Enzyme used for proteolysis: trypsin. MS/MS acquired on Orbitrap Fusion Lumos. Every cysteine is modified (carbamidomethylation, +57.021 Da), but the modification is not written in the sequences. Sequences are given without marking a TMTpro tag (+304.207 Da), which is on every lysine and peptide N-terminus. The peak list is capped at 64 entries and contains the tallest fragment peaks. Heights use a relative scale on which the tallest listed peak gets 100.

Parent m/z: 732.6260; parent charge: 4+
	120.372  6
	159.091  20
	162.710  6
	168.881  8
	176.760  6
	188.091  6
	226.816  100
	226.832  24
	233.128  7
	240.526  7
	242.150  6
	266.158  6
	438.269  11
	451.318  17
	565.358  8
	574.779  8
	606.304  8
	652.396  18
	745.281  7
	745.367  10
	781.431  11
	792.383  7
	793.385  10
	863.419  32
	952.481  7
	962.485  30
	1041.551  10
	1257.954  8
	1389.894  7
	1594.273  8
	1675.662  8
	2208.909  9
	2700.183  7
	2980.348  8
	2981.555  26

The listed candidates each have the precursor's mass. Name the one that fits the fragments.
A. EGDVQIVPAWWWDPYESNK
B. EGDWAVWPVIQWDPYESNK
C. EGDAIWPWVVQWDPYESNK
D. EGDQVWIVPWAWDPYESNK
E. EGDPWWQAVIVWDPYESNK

B fits best. Totals of matched b and y ions: 6 for A, 9 for B, 6 for C, 6 for D and 6 for E.

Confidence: 99%
What each peak is:
mz,ion
159.091,immonium W
438.269,int(PVIQ)
451.318,y1
565.358,y2
606.304,b3
652.396,y3
781.431,y4
792.383,b4
863.419,b5
962.485,b6
1041.551,y6